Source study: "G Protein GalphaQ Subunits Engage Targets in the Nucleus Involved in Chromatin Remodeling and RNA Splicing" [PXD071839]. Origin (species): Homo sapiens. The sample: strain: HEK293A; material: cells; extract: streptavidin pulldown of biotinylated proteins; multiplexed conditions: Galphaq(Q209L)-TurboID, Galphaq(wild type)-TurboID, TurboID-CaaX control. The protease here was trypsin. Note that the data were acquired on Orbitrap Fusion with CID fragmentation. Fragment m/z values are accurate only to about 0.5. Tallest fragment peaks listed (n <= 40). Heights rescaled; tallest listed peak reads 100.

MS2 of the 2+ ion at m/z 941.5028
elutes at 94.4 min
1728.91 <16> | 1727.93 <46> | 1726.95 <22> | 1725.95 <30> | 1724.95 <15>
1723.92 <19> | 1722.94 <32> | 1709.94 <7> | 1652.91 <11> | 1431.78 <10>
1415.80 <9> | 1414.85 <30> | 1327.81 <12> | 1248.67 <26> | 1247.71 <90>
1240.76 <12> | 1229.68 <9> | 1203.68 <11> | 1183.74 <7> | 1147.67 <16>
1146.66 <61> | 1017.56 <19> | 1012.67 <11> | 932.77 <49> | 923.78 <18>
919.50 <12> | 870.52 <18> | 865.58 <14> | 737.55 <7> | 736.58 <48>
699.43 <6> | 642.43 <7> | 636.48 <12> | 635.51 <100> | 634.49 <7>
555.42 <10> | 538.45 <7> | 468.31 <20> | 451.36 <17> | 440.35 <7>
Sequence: (tmtpro)-YSSGGNFETPSK(tmtpro)
Confidence: secure
Molecular formula: C71[13C]14H130N16[15N]4O27
Monoisotopic mass: 1880.9765 Da
Precursor mass error: +7.7 ppm
Matched intensity: 72%
Cleavages seen: 10 of 11
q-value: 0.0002
From protein: Occludin (OCLN, Q16625)
Observed mass: 1880.991 Da
Interpreted peaks:
| m/z | ion |
|---|---|
| 451.36 | y1 |
| 538.45 | y2 |
| 635.51 | y3 |
| 736.58 | y4 |
| 865.58 | y5 |
| 1012.67 | y6 |
| 1183.74 | y8 |
| 1240.76 | y9 |
| 1327.81 | y10 |
| 1414.85 | y11 |
| 468.31 | b1 |
| 555.42 | b2 |
| 642.43 | b3 |
| 699.43 | b4 |
| 870.52 | b6 |
| 1017.56 | b7 |
| 1146.66 | b8 |
| 1247.71 | b9 |
| 1431.78 | b11 |
| 1229.68 | b9-H2O |
| 440.35 | a1 |
| 932.77 | parent-H2O²⁺ |
| 636.48 | y3 iso1 |
| 737.55 | y4 iso1 |
| 1147.67 | b8 iso1 |
| 1248.67 | b9 iso1 |
| 1415.80 | y11 iso1 |